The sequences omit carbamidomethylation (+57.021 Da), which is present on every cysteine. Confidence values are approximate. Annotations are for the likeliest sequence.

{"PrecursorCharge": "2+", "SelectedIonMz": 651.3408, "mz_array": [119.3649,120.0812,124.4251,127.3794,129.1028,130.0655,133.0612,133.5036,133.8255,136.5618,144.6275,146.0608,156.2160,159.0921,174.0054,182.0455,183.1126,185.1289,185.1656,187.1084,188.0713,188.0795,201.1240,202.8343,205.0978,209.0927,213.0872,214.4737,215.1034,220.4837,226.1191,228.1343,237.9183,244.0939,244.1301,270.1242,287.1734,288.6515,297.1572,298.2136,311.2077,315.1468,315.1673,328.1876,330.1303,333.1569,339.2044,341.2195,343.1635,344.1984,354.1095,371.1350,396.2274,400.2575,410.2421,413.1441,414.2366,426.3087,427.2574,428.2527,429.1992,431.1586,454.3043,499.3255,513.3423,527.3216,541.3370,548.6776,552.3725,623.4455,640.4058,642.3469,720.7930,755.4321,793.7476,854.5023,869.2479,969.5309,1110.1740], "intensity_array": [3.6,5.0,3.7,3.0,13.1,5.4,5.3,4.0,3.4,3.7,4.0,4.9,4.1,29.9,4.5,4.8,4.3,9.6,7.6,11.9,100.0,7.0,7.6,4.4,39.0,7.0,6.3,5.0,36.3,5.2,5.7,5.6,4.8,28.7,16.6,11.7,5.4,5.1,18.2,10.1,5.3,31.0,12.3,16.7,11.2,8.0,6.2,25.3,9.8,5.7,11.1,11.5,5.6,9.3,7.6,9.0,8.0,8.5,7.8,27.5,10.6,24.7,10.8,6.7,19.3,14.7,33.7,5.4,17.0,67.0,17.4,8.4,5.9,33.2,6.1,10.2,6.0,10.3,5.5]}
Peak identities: 159.0921 is imm. W, 205.0978 is y1, 226.1191 is b2-H2O, 244.1301 is b2, 287.1734 is a3, 297.1572 is b3-H2O, 298.2136 is int(ALI), 315.1468 is y2-H2O, 315.1673 is b3, 328.1876 is int(IVD), 330.1303 is int(DVD), 333.1569 is y2, 343.1635 is int(VDQ), 400.2575 is a4, 410.2421 is b4-H2O, 426.3087 is int(KALI), 427.2574 is int(IVDV), 428.2527 is b4, 429.1992 is int(VDVD), 431.1586 is y3-NH3, 513.3423 is a5, 541.3370 is b5, 640.4058 is b6, 755.4321 is b7, 854.5023 is b8, 969.5309 is b9
Ranked matches:
  DKALIVDVDQW, confident
Precursor error: +0.6 ppm | Protein: Serine/threonine-protein phosphatase 2A catalytic subunit (let-92, G5EGK8) | Organism: Caenorhabditis elegans | Stretches of unproven order: D1-K2

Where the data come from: Organism: Caenorhabditis elegans. The sample: strain: syp-4::ha(ie29); gfp::cosa-1(meIs8); genotype: HA-tagged SYP-4, GFP-tagged COSA-1; material: meiotic nuclei from germline; time: young adult (48 hours after L1); medium: peptone-enriched nematode growth medium with E. coli OP50; treatment: bait: anti-HA antibody (SYP-4::HA); extract: anti-HA immunoprecipitation, in-gel digestion. Digestion was done with chymotrypsin.